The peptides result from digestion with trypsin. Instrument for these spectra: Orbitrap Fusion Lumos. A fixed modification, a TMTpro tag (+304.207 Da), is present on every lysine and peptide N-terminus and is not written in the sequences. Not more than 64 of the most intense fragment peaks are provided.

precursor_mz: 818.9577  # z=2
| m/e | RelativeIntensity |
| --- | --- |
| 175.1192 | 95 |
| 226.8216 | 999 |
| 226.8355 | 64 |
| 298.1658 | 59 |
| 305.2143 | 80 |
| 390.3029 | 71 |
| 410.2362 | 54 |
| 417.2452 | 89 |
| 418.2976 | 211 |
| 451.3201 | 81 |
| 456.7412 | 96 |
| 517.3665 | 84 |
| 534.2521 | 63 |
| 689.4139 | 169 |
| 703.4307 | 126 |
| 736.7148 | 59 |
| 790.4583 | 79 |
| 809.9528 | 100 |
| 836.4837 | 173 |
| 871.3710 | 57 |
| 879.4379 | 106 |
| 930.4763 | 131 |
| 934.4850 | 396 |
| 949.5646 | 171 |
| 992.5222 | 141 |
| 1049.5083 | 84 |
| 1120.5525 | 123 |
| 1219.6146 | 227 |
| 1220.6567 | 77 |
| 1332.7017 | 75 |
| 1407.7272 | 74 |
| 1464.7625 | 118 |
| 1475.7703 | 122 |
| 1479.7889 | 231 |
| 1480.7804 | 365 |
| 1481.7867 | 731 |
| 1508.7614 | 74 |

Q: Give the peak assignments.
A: [(175.1192, "y1"), (417.2452, "y3"), (934.4850, "y8"), (1049.5083, "y9"), (1120.5525, "y10"), (1219.6146, "y11"), (418.2976, "b1"), (517.3665, "b2"), (703.4307, "b4"), (790.4583, "b5"), (1220.6567, "b9"), (390.3029, "a1"), (809.9528, "precursor-H2O^2"), (305.2143, "intact tag")]

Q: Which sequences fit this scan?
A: LVADSITSQ(deam)LER
ID confidence: very likely, 95%
Alternative assignments: n/a

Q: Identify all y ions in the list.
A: y1, y3, y8, y9, y10 and y11.

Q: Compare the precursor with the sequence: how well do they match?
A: The calculated m/z is 818.9575, so the error is +0.3 ppm.